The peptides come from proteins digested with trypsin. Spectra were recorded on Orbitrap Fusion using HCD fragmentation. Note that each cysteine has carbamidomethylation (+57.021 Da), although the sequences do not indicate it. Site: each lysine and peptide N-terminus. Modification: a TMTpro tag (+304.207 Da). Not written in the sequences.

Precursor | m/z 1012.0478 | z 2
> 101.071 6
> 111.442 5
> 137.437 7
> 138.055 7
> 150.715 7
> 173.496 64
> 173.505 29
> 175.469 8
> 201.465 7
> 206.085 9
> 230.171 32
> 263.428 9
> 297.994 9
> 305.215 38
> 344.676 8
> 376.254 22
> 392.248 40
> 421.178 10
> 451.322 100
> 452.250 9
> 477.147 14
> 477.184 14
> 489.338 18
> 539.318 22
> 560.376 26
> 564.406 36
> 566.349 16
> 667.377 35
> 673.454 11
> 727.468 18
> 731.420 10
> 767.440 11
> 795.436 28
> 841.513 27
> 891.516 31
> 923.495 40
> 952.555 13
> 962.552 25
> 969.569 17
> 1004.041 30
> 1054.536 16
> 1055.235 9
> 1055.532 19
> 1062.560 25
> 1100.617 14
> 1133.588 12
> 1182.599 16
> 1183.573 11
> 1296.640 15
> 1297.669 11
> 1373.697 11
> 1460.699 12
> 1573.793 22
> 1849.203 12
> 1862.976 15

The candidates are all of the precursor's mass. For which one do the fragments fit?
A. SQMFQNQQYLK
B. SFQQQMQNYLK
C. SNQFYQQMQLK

Option B, SFQQQMQNYLK.

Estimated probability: 0.99
Peak identities: {"101.071": "imm(Q)", "305.215": "tag ion", "392.248": "b1+", "451.322": "y1+", "539.318": "b2+", "564.406": "y2+", "667.377": "b3+", "727.468": "y3+", "767.440": "a4+", "795.436": "b4+", "841.513": "y4+", "923.495": "b5+", "952.555": "y5-NH3+", "969.569": "y5+", "1054.536": "b6+", "1055.532": "b6+ isotope", "1100.617": "y6+", "1182.599": "b7+", "1296.640": "b8+"}